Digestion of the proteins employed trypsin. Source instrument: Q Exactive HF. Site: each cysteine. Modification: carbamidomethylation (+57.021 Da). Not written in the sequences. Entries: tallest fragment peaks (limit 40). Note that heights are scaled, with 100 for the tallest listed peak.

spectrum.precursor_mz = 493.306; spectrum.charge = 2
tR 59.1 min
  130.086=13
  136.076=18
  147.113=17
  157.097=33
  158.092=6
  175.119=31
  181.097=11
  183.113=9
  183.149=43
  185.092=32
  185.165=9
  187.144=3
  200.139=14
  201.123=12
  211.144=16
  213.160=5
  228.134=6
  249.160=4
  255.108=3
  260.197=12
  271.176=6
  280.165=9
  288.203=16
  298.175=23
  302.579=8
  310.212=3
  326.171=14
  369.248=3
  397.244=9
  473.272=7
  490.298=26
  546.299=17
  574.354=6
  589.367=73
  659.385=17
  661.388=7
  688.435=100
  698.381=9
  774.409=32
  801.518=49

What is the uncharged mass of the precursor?
984.597 Da, the result of (m/z minus 1.00728) times 2.

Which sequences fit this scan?
- SPIVVTTIR (secure, 99%)

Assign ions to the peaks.
157.097 = a2, 158.092 = y1-17, 175.119 = y1, 183.113 = internal VT-18, 183.149 = internal PI-28, 185.092 = b2, 185.165 = internal IV-28, 201.123 = internal VT, 211.144 = internal PI, 213.160 = internal IV, 271.176 = y2-17, 280.165 = b3-18, 288.203 = y2, 298.175 = b3, 310.212 = internal PIV, 369.248 = a4, 397.244 = b4, 473.272 = y4-17, 490.298 = y4, 589.367 = y5, 688.435 = y6, 801.518 = y7

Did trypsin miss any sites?
None present.

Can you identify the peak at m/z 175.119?
m/z 175.119, ion y1, the last residue (R), charge 1+.

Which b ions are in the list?
b2, b3 and b4.

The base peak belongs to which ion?
m/z 688.435, ion y6, the last 6 residues (VVTTIR), charge 1+.